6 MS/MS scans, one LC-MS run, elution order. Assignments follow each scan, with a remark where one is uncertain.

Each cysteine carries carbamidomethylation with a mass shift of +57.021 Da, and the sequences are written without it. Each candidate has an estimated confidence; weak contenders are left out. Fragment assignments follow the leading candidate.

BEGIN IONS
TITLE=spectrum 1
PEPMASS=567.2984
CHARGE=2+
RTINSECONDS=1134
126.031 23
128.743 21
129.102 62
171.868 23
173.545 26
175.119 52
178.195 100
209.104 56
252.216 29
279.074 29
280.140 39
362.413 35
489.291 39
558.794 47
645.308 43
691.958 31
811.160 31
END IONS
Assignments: 175.119 = y1 | 209.104 = b2 | 280.140 = b3 | 489.291 = y4 | 558.794 = parent-17^2 | 645.308 = b6
Candidate sequences: {"AHAHLDTGRR": "probable, 90%"}
Formula: C46H76N20O14 | Precursor error: -2.4 ppm | Intensity explained: 40%

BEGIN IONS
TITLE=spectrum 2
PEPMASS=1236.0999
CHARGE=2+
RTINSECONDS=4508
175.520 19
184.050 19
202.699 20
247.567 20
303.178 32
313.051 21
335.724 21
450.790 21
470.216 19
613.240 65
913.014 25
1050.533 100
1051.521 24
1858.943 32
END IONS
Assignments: 303.178 = y2 | 613.240 = b6 | 1050.533 = y9 | 1858.943 = y17
Candidate sequences: {"SAMAHDPISPVLSDPHLDAVDQR": "uncertain, 60%", "another sequence or form": "uncertain, 40%"}

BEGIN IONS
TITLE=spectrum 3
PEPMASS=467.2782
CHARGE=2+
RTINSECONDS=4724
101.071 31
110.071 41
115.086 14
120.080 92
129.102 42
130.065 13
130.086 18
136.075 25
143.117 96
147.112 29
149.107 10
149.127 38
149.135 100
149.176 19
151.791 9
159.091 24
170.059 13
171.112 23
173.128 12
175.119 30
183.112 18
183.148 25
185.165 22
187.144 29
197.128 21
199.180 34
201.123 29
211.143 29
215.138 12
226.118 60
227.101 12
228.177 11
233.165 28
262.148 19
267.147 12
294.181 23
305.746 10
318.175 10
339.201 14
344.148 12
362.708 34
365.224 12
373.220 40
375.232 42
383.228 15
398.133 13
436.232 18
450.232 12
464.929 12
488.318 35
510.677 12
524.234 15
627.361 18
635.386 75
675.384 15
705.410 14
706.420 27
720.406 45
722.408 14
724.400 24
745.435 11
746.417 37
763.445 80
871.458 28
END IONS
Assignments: 101.071 = Imm-Q | 120.080 = Imm-F | 143.117 = a2 | 171.112 = b2 | 175.119 = y1 | 262.148 = y2 | 373.220 = y6-18^2 | 375.232 = y3 | 488.318 = y4 | 635.386 = y5 | 745.435 = y6-18 | 746.417 = y6-17 | 763.445 = y6
Candidate sequences: {"GIQFLISR": "secure, 99%"}
Formula: C43H72N12O11 | Precursor error: -2.7 ppm | Intensity explained: 35%

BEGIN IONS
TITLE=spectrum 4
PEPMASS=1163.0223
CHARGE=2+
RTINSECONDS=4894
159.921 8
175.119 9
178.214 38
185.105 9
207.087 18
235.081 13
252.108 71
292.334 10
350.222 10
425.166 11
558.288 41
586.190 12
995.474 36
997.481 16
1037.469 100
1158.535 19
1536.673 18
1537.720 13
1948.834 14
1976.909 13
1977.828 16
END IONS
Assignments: 175.119 = y1 | 235.081 = b2-17 | 252.108 = b2 | 425.166 = internal-PPDD | 995.474 = y9 | 1037.469 = y19^2 | 1158.535 = y10 | 1536.673 = y14
Candidate sequences: {"HNPPDDIGSSFYPELGSYSSR": "probable, 90%"}
Formula: C102H145N27O36 | Precursor error: -1.9 ppm | Intensity explained: 56%

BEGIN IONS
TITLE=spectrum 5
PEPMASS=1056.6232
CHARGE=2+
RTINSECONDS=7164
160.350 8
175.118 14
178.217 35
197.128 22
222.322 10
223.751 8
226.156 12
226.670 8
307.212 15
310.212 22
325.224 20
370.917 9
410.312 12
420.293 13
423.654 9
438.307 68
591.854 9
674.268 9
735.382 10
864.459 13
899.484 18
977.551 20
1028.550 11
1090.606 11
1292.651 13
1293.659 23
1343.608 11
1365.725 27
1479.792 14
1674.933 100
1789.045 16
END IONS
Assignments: 175.118 = y1 | 197.128 = internal-PV | 226.156 = b2 | 307.212 = b3-18 | 310.212 = internal-PVI | 325.224 = b3 | 410.312 = a4 | 420.293 = b4-18 | 438.307 = b4 | 864.459 = y7 | 977.551 = y8 | 1090.606 = y9 | 1365.725 = y12 | 1674.933 = y15
Candidate sequences: {"KPVIPVLSSTILPSTYQIR": "probable, 90%"}
Formula: C98H166N24O27 | Precursor error: -1.7 ppm | Intensity explained: 63%

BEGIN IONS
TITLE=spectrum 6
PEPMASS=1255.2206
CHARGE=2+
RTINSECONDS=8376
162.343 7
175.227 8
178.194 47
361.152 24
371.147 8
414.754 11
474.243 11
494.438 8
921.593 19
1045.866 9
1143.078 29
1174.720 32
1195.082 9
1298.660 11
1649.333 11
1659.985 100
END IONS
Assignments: 361.152 = b3 | 474.243 = b4 | 921.593 = y8 | 1174.720 = y11 | 1659.985 = y16
Candidate sequences: {"SCLITFKPGAFIPGVPVQPVLLR": "uncertain, 60%", "another sequence or form": "uncertain, 40%"}

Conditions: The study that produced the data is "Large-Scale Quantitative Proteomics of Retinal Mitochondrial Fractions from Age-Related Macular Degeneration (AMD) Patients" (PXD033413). Sample species: Homo sapiens. The protease here was trypsin. Mass spectrometer: Orbitrap Fusion Lumos.